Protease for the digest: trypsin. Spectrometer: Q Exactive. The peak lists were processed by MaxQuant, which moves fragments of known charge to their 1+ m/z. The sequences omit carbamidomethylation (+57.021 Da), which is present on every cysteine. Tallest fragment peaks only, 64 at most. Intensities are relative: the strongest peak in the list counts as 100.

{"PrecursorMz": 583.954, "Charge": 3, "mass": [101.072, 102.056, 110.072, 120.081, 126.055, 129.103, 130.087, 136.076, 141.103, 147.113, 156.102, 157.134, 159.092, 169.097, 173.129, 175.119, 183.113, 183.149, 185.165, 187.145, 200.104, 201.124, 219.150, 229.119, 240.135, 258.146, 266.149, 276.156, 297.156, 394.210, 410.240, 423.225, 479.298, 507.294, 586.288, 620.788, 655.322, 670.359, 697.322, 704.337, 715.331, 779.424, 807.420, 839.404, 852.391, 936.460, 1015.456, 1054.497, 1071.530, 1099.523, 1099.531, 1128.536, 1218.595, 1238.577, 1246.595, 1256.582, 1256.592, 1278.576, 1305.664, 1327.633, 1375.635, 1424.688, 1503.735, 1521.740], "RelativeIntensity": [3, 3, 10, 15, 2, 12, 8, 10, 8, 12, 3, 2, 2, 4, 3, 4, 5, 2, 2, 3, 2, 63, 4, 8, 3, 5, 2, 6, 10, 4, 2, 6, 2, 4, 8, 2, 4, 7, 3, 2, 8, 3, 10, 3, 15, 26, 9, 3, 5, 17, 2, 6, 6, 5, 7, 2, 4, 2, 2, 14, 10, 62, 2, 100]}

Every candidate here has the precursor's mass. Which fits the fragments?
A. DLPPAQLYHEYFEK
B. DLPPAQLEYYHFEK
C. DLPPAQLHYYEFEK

A
Matched b and y fragment ions: 13 for A, 10 for B and 11 for C.

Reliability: almost certain, 99%
Fragment matches: 101.07 = immonium Q, 102.06 = immonium E, 110.07 = immonium H, 120.08 = immonium F, 129.10 = y1-H2O, 130.09 = y1-NH3, 136.08 = immonium Y, 141.10 = internal-PA-CO, 147.11 = y1, 169.10 = internal-PA, 200.10 = internal-AQ, 201.12 = a2, 229.12 = b2, 258.15 = y2-H2O, 266.15 = internal-PPA, 276.16 = y2, 297.16 = internal-PAQ, 394.21 = internal-PPAQ, 410.24 = internal-PAQL, 423.23 = b4, 507.29 = internal-PPAQL, 586.29 = y4, 670.36 = internal-PPAQLY, 697.32 = y5-H2O, 704.34 = y11-NH3++, 715.33 = y5, 852.39 = y6, 1015.46 = y7, 1128.54 = y8, 1238.58 = y9-H2O, 1256.59 = y9, 1327.63 = b11, 1424.69 = y11, 1503.74 = y12-H2O, 1521.74 = y12